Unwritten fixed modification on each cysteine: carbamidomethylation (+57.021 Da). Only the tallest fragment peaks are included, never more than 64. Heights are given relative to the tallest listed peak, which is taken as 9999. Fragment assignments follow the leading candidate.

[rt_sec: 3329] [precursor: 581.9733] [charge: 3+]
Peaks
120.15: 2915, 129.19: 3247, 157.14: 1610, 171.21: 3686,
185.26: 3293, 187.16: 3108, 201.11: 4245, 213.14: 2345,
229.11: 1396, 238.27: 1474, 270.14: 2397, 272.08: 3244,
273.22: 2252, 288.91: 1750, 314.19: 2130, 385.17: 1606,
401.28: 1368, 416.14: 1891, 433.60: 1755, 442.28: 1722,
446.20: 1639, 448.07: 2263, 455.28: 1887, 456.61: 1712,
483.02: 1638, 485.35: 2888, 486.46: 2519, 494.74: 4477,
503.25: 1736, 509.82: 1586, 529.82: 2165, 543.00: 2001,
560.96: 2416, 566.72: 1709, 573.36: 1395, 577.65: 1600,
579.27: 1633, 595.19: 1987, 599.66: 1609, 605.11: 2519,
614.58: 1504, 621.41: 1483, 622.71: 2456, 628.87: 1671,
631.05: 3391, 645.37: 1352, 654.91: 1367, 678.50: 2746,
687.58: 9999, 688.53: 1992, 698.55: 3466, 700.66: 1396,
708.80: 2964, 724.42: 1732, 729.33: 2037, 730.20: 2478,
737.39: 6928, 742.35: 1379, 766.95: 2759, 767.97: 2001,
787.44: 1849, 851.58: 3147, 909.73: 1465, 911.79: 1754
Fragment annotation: y3 +LIR = 401.28, y3++ = 201.11, y7 = 851.58, y8++ +H = 494.74, y11++ +ANS = 631.05, y12++ +I = 687.58, y13++ +V = 737.39, b3 +GDV = 272.08, b11++ = 579.27, y1-H2O = 157.14
Ranked matches:
  GDVVIANSHYTADLIR: almost certain
Formula: C76H122N22O25
Mass error: +1.7 ppm
Matched intensity: 26%
Bonds covered: 7 of 15
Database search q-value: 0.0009
Neutral mass: 1742.898 Da
Order not fixed by the main ion series: G1-V3, A6-S8, Y10-T11, A12-D13, L14-R16

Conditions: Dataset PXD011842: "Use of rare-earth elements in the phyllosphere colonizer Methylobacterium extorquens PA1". Organism(s): Methylorubrum extorquens PA1. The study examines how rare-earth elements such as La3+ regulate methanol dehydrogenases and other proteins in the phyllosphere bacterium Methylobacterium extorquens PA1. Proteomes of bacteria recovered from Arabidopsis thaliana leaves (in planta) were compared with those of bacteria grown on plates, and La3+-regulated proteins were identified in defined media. Conditions of this sample: strain: PA1; material: bacterial cells. Protein cleavage by trypsin. Mass spectrometer Orbitrap Fusion, fragmentation HCD. MS2 resolution: low (0.5 m/z tolerance).